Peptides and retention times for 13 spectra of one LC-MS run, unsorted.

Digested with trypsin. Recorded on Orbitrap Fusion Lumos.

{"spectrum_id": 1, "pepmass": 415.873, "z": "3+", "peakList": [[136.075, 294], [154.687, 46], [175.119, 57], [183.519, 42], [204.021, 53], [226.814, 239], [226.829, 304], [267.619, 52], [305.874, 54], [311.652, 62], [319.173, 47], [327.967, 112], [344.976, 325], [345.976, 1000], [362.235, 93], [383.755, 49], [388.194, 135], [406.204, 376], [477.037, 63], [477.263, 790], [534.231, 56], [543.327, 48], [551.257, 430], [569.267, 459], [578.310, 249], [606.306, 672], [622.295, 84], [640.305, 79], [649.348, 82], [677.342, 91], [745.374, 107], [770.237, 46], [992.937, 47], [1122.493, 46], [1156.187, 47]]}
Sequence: [TMTpro]-GDEAYSGSR
ID confidence: 99%
Alternatives: none found
Assigned peaks: 175.119 [y1]; 319.173 [y3]; 406.204 [y4]; 569.267 [y5]; 640.305 [y6]; 362.235 [b1]; 477.263 [b2]; 606.306 [b3]; 677.342 [b4]; 388.194 [y4-H2O]; 551.257 [y5-H2O]; 622.295 [y6-H2O]; 311.652 [y6-H2O++]; 578.310 [a3]; 649.348 [a4]; 136.075 [immonium Y]
RT: 21.9 min

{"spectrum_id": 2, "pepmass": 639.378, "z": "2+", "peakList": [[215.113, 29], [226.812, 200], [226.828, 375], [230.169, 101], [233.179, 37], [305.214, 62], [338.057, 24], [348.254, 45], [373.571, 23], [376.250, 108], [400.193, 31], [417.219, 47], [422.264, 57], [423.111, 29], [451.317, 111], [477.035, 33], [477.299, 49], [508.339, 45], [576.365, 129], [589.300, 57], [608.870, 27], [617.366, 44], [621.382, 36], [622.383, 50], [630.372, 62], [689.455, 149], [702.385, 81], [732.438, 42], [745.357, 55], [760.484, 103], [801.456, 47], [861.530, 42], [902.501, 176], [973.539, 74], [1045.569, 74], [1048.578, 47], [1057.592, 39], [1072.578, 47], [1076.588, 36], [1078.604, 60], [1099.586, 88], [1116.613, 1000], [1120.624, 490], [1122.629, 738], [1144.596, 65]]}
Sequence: [TMTpro]-ATVLATGGAGR
ID confidence: 99%
Alternatives: none found
Assigned peaks: 417.219 [y5]; 589.300 [y7]; 702.385 [y8]; 801.456 [y9]; 902.501 [y10]; 376.250 [b1]; 477.299 [b2]; 576.365 [b3]; 689.455 [b4]; 760.484 [b5]; 861.530 [b6]; 215.113 [y2-NH3]; 400.193 [y5-NH3]; 348.254 [a1]; 630.372 [precursor-H2O++]; 305.214 [intact tag]
RT: 45.6 min

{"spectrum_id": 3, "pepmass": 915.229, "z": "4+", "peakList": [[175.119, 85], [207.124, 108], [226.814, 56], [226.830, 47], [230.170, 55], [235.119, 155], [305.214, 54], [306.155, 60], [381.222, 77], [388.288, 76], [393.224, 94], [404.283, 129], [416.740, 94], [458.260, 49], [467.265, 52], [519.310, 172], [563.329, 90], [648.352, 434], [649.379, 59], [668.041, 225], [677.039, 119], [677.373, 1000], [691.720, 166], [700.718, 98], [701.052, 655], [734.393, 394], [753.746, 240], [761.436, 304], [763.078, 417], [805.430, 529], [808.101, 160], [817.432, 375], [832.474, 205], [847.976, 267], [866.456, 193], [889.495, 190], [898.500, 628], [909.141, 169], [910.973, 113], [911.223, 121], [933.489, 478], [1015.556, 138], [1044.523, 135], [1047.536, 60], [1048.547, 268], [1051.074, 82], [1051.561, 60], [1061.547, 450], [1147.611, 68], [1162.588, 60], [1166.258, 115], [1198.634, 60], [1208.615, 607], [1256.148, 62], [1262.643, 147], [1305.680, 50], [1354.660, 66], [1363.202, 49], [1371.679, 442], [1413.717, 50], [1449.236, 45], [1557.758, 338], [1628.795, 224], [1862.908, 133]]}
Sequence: [TMTpro]-VDEIATDVDK[TMTpro]TPHAWYFQQAGNGIFAR
ID confidence: 99%
Alternatives: none found
Assigned peaks: 175.119 [y1]; 393.224 [y3]; 563.329 [y5]; 677.373 [y6]; 734.393 [y7]; 805.430 [y8]; 933.489 [y9]; 1061.547 [y10]; 1208.615 [y11]; 1371.679 [y12]; 1557.758 [y13]; 1628.795 [y14]; 1862.908 [y16]; 1198.634 [y18++]; 1256.148 [y19++]; 1305.680 [y20++]; 1413.717 [y22++]; 1449.236 [y23++]; 404.283 [b1]; 519.310 [b2]; 648.352 [b3]; 761.436 [b4]; 832.474 [b5]; 1048.547 [b7]; 1147.611 [b8]; 1262.643 [b9]; 847.976 [b10++]; 898.500 [b11++]; 1015.556 [b13++]; 1051.074 [b14++]; 701.052 [b14+++]; 763.078 [b15+++]; 817.432 [b16+++]; 866.456 [b17+++]; 1363.202 [b18++]; 909.141 [b18+++]; 1044.523 [y10-NH3]; 1354.660 [y12-NH3]; 889.495 [b11-H2O++]; 910.973 [precursor-NH3++++]; 207.124 [int. PH-CO]; 235.119 [int. PH]; 306.155 [int. PHA]; 649.379 [int. DK[TMTpro]T]; 305.214 [intact tag]; 911.223 [precursor-NH3++++ 13C]
RT: 82.2 min

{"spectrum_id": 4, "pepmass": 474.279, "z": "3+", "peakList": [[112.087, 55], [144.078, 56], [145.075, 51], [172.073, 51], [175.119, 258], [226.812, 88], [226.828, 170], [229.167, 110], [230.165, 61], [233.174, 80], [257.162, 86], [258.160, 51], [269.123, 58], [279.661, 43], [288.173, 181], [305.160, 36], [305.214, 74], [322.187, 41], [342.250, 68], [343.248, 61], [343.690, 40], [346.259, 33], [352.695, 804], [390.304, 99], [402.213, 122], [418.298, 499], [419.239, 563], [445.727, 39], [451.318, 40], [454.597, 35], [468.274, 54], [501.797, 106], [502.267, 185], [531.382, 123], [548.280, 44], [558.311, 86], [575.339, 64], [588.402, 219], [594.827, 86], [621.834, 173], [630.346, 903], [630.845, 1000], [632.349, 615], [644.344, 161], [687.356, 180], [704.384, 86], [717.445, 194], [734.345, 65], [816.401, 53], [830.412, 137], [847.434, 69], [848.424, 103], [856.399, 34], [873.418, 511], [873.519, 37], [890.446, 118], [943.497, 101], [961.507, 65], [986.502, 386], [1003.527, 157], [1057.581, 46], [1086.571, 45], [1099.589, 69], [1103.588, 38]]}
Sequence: [TMTpro]-LLGEERPFR
ID confidence: 99%
Alternatives: none found
Assigned peaks: 175.119 [y1]; 322.187 [y2]; 419.239 [y3]; 575.339 [y4]; 288.173 [y4++]; 704.384 [y5]; 352.695 [y5++]; 890.446 [y7]; 445.727 [y7++]; 1003.527 [y8]; 502.267 [y8++]; 418.298 [b1]; 531.382 [b2]; 588.402 [b3]; 717.445 [b4]; 501.797 [b6++]; 305.160 [y2-NH3]; 402.213 [y3-NH3]; 558.311 [y4-NH3]; 279.661 [y4-NH3++]; 687.356 [y5-NH3]; 343.690 [y5-H2O++]; 816.401 [y6-NH3]; 873.418 [y7-NH3]; 986.502 [y8-NH3]; 390.304 [a1]; 468.274 [precursor-H2O+++]; 112.087 [immonium R-NH3]; 305.214 [intact tag]
RT: 58.7 min

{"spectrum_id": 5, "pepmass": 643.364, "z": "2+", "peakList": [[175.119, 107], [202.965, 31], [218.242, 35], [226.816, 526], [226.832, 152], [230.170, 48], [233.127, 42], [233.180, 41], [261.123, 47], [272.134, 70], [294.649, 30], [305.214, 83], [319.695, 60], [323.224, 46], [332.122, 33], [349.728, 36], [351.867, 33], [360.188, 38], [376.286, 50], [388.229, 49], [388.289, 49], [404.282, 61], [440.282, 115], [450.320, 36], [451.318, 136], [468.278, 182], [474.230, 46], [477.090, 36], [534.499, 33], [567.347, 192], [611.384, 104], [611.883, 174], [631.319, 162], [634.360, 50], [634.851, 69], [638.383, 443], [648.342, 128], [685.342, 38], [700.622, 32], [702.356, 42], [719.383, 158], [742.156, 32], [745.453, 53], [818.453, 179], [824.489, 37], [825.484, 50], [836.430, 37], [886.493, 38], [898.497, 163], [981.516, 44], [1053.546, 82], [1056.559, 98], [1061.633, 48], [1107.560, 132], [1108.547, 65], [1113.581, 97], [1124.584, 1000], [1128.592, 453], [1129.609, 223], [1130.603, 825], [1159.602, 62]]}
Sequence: [TMTpro]-YVAPYVNR
ID confidence: 98%
Alternatives: none found
Assigned peaks: 175.119 [y1]; 388.229 [y3]; 648.342 [y5]; 719.383 [y6]; 818.453 [y7]; 468.278 [b1]; 567.347 [b2]; 638.383 [b3]; 898.497 [b5]; 272.134 [y2-NH3]; 631.319 [y5-NH3]; 702.356 [y6-NH3]; 440.282 [a1]; 634.360 [precursor-H2O++]; 634.851 [precursor-NH3++]; 305.214 [intact tag]
RT: 51.7 min

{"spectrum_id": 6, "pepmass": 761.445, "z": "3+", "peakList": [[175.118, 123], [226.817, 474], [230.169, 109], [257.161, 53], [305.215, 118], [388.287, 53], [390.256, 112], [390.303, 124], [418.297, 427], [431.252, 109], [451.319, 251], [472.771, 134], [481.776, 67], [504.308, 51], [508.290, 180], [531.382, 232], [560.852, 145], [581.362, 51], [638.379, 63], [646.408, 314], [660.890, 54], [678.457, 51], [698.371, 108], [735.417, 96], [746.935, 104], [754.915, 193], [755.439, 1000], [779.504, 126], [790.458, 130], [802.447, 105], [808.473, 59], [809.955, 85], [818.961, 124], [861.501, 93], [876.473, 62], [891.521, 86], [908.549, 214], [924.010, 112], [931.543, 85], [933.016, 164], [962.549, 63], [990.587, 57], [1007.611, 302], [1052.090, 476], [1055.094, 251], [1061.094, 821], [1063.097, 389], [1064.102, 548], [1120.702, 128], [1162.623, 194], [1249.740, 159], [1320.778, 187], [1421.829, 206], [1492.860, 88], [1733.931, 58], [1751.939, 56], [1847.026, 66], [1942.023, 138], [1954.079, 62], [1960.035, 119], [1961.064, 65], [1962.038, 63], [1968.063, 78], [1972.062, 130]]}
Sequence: [TMTpro]-LIDQSTAEIVETAK[TMTpro]R
ID confidence: 99%
Alternatives: none found
Assigned peaks: 175.118 [y1]; 678.457 [y3]; 779.504 [y4]; 390.256 [y4++]; 908.549 [y5]; 1007.611 [y6]; 504.308 [y6++]; 1120.702 [y7]; 560.852 [y7++]; 1249.740 [y8]; 1320.778 [y9]; 660.890 [y9++]; 1421.829 [y10]; 818.961 [y12++]; 1751.939 [y13]; 876.473 [y13++]; 933.016 [y14++]; 418.297 [b1]; 531.382 [b2]; 646.408 [b3]; 861.501 [b5]; 962.549 [b6]; 1162.623 [b8]; 891.521 [y5-NH3]; 990.587 [y6-NH3]; 809.955 [y12-H2O++]; 1733.931 [y13-H2O]; 1847.026 [y14-H2O]; 924.010 [y14-H2O++]; 390.303 [a1]; 755.439 [precursor-H2O+++]; 305.215 [intact tag]
RT: 83.7 min

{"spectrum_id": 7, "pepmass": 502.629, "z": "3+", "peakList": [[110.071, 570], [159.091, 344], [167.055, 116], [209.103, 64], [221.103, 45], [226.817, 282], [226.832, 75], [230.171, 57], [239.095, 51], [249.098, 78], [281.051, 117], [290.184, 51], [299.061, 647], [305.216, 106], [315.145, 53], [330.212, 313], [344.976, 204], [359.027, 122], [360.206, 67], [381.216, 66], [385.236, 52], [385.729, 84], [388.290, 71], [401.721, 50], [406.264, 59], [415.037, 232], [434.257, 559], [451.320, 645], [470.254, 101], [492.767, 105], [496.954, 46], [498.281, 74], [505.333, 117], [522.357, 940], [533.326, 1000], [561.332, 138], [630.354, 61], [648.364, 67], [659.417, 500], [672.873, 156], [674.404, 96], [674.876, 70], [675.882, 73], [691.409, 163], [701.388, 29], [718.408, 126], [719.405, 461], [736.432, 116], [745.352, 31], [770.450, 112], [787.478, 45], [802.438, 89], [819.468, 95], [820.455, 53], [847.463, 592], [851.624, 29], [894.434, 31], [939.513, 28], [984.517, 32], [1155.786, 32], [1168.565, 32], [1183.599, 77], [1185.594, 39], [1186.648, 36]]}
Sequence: [TMTpro]-EVWQHAK[TMTpro]
ID confidence: 99%
Alternatives: none found
Assigned peaks: 451.320 [y1]; 522.357 [y2]; 659.417 [y3]; 330.212 [y3++]; 787.478 [y4]; 434.257 [b1]; 533.326 [b2]; 719.405 [b3]; 847.463 [b4]; 984.517 [b5]; 492.767 [b5++]; 770.450 [y4-NH3]; 385.729 [y4-NH3++]; 701.388 [b3-H2O]; 406.264 [a1]; 505.333 [a2]; 691.409 [a3]; 819.468 [a4]; 496.954 [precursor-NH3+++]; 209.103 [int. HA]; 315.145 [int. WQ]; 110.071 [immonium H]; 159.091 [immonium W]; 305.216 [intact tag]
RT: 47.4 min

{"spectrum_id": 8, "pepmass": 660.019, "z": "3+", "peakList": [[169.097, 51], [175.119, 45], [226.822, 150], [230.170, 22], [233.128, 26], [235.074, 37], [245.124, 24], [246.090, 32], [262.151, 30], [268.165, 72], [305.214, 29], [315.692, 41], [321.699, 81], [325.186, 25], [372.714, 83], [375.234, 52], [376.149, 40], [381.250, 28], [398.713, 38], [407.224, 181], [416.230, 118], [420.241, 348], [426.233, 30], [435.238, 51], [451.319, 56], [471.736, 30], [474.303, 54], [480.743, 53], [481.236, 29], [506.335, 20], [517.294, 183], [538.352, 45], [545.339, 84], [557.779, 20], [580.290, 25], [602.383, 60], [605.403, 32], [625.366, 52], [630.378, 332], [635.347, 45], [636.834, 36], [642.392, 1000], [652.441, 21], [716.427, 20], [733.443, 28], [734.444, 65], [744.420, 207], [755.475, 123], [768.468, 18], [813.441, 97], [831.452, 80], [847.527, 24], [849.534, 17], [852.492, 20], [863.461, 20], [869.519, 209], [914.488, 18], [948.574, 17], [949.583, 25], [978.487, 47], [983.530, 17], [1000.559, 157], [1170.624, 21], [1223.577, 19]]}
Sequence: [TMTpro]-DPLNSM[Oxidation]MNIPAVLSR
ID confidence: 99%
Alternatives: none found
Assigned peaks: 175.119 [y1]; 262.151 [y2]; 375.234 [y3]; 474.303 [y4]; 545.339 [y5]; 642.392 [y6]; 321.699 [y6++]; 755.475 [y7]; 869.519 [y8]; 1000.559 [y9]; 420.241 [b1]; 517.294 [b2]; 630.378 [b3]; 744.420 [b4]; 831.452 [b5]; 978.487 [b6]; 1223.577 [b8]; 245.124 [y2-NH3]; 625.366 [y6-NH3]; 852.492 [y8-NH3]; 983.530 [y9-NH3]; 1170.624 [y11-CH4SO]; 813.441 [b5-H2O]; 914.488 [b6-CH4SO]; 602.383 [a3]; 716.427 [a4]; 169.097 [int. PA]; 235.074 [int. SM[Oxidation]]; 246.090 [int. MN]; 268.165 [int. PAV]; 325.186 [int. PLN]; 381.250 [int. IPAV]; 305.214 [intact tag]
RT: 79.3 min

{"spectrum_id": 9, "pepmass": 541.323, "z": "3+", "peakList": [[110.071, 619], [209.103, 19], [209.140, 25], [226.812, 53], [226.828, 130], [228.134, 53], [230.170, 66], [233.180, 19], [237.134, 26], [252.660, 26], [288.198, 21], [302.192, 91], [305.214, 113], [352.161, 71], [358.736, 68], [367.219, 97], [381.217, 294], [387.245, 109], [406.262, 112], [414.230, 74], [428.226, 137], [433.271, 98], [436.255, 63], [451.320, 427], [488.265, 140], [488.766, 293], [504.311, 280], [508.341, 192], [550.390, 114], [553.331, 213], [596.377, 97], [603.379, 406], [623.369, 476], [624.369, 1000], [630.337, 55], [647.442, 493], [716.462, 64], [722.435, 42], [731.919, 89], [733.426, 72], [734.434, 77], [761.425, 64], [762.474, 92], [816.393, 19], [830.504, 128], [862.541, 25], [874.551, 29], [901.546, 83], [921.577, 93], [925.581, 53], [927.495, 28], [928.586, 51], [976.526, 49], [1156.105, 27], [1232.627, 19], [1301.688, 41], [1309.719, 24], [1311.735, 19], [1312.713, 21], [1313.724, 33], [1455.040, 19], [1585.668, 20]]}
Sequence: [TMTpro]-TFAHVDPVK[TMTpro]
ID confidence: 99%
Alternatives: none found
Assigned peaks: 451.320 [y1]; 550.390 [y2]; 647.442 [y3]; 762.474 [y4]; 406.262 [b1]; 553.331 [b2]; 624.369 [b3]; 761.425 [b4]; 381.217 [b4++]; 488.265 [b6++]; 596.377 [a3]; 209.103 [int. AH]; 209.140 [int. HV-CO]; 237.134 [int. HV]; 352.161 [int. HVD]; 110.071 [immonium H]; 305.214 [intact tag]
RT: 55.0 min

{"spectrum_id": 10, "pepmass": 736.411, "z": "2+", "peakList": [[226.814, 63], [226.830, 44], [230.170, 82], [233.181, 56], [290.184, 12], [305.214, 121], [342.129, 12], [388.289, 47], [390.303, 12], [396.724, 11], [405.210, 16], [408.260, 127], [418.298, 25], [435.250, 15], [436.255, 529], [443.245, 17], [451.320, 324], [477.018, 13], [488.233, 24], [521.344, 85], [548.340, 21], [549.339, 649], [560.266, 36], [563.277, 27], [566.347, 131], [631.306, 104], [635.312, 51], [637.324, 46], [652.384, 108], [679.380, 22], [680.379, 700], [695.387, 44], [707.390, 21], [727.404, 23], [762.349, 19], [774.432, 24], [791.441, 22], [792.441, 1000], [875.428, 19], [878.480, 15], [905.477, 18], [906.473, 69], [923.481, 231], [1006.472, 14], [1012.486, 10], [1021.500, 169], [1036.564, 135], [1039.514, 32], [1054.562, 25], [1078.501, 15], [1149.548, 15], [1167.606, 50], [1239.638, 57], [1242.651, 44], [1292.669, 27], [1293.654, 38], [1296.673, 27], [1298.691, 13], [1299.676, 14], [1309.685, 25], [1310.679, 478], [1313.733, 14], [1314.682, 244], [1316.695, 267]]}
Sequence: [TMTpro]-MLMPEDK[TMTpro]
ID confidence: 99%
Alternatives: none found
Assigned peaks: 451.320 [y1]; 566.347 [y2]; 695.387 [y3]; 792.441 [y4]; 396.724 [y4++]; 923.481 [y5]; 1036.564 [y6]; 436.255 [b1]; 549.339 [b2]; 680.379 [b3]; 906.473 [b5]; 1021.500 [b6]; 548.340 [y2-H2O]; 774.432 [y4-H2O]; 905.477 [y5-H2O]; 408.260 [a1]; 521.344 [a2]; 652.384 [a3]; 878.480 [a5]; 727.404 [precursor-H2O++]; 342.129 [int. PED]; 305.214 [intact tag]
RT: 64.2 min

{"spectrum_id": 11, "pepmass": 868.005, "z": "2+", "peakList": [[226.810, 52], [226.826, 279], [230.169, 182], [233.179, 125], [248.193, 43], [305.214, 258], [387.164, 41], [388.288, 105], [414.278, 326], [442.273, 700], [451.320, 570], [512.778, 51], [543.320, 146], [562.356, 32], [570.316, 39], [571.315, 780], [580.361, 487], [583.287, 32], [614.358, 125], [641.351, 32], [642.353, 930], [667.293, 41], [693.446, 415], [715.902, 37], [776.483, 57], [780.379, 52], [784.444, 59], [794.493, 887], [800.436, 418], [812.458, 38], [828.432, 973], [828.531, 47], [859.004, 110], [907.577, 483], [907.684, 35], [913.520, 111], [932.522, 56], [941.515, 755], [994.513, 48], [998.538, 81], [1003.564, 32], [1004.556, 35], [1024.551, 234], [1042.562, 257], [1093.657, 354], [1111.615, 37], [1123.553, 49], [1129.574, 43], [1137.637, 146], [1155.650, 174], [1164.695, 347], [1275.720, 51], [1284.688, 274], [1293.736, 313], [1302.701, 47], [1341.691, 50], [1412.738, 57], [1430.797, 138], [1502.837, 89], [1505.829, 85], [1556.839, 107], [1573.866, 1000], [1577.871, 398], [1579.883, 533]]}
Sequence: [TMTpro]-HEAWITLEK[TMTpro]
ID confidence: 99%
Alternatives: none found
Assigned peaks: 451.320 [y1]; 580.361 [y2]; 693.446 [y3]; 794.493 [y4]; 907.577 [y5]; 1093.657 [y6]; 1164.695 [y7]; 1293.736 [y8]; 442.273 [b1]; 571.315 [b2]; 642.353 [b3]; 828.432 [b4]; 941.515 [b5]; 1042.562 [b6]; 1155.650 [b7]; 1284.688 [b8]; 562.356 [y2-H2O]; 776.483 [y4-H2O]; 1275.720 [y8-H2O]; 1024.551 [b6-H2O]; 512.778 [b6-H2O++]; 1137.637 [b7-H2O]; 414.278 [a1]; 543.320 [a2]; 614.358 [a3]; 800.436 [a4]; 913.520 [a5]; 859.004 [precursor-H2O++]; 387.164 [int. EAW]; 305.214 [intact tag]
RT: 66.2 min

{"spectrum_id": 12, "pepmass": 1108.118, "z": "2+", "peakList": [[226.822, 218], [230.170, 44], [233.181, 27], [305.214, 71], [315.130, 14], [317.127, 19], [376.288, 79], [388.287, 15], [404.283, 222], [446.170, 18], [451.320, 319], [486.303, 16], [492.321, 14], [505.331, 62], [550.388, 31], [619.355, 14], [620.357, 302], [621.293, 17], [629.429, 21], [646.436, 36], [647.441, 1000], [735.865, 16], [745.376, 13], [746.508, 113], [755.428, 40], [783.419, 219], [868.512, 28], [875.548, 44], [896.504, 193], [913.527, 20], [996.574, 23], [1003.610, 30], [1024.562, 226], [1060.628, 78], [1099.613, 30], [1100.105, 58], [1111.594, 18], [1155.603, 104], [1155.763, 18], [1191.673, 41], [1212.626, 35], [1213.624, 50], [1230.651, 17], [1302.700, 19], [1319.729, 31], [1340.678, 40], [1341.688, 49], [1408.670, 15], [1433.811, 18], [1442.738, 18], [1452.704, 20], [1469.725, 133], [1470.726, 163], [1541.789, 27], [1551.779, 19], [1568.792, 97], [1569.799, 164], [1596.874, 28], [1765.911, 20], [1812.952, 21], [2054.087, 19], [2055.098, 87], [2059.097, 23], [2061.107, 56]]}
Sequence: [TMTpro]-VTDYLQMGQEVPVK[TMTpro]
ID confidence: 99%
Alternatives: none found
Assigned peaks: 451.320 [y1]; 550.388 [y2]; 647.441 [y3]; 746.508 [y4]; 875.548 [y5]; 1003.610 [y6]; 1060.628 [y7]; 1191.673 [y8]; 1319.729 [y9]; 404.283 [b1]; 505.331 [b2]; 620.357 [b3]; 783.419 [b4]; 896.504 [b5]; 1024.562 [b6]; 1155.603 [b7]; 1212.626 [b8]; 1340.678 [b9]; 1469.725 [b10]; 1568.792 [b11]; 629.429 [y3-H2O]; 1302.700 [y9-NH3]; 1452.704 [b10-NH3]; 1551.779 [b11-NH3]; 376.288 [a1]; 755.428 [a4]; 868.512 [a5]; 996.574 [a6]; 1099.613 [precursor-NH3++]; 315.130 [int. GQE]; 317.127 [int. QMG]; 446.170 [int. MGQE]; 305.214 [intact tag]; 1100.105 [precursor-NH3++ 13C]; 1213.624 [b8 13C]; 1341.688 [b9 13C]; 1470.726 [b10 13C]; 1569.799 [b11 13C]
RT: 79.0 min

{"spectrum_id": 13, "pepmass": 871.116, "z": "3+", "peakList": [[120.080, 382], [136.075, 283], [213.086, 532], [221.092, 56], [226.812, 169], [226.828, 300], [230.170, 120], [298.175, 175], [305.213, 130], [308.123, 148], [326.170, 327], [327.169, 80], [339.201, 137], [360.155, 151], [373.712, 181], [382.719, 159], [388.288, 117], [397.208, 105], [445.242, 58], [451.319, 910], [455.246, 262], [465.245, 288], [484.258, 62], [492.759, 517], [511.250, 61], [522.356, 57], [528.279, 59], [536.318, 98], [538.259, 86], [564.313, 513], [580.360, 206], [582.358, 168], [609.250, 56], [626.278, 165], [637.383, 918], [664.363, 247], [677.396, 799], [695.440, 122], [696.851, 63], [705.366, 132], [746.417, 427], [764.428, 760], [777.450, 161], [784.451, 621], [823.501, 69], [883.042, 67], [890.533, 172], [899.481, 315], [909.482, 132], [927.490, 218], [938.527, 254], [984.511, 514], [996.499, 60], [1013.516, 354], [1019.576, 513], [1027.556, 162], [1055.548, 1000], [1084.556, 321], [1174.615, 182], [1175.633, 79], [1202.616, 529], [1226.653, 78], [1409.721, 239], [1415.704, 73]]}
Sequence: [TMTpro]-C[Carbamidomethyl]VLSYGAFPDIANDFGEK[TMTpro]
ID confidence: 99%
Alternatives: none found
Assigned peaks: 451.319 [y1]; 580.360 [y2]; 637.383 [y3]; 784.451 [y4]; 899.481 [y5]; 1013.516 [y6]; 1084.556 [y7]; 1409.721 [y10]; 705.366 [y10++]; 465.245 [b1]; 564.313 [b2]; 677.396 [b3]; 764.428 [b4]; 927.490 [b5]; 984.511 [b6]; 1055.548 [b7]; 1202.616 [b8]; 996.499 [y6-NH3]; 696.851 [y10-NH3++]; 746.417 [b4-H2O]; 909.482 [b5-H2O]; 536.318 [a2]; 1027.556 [a7]; 1174.615 [a8]; 213.086 [int. PD]; 221.092 [int. YG]; 308.123 [int. SYG]; 326.170 [int. PDI]; 360.155 [int. FPD]; 397.208 [int. PDIA]; 511.250 [int. PDIAN]; 626.278 [int. PDIAND]; 120.080 [immonium F]; 136.075 [immonium Y]; 305.213 [intact tag]
RT: 87.1 min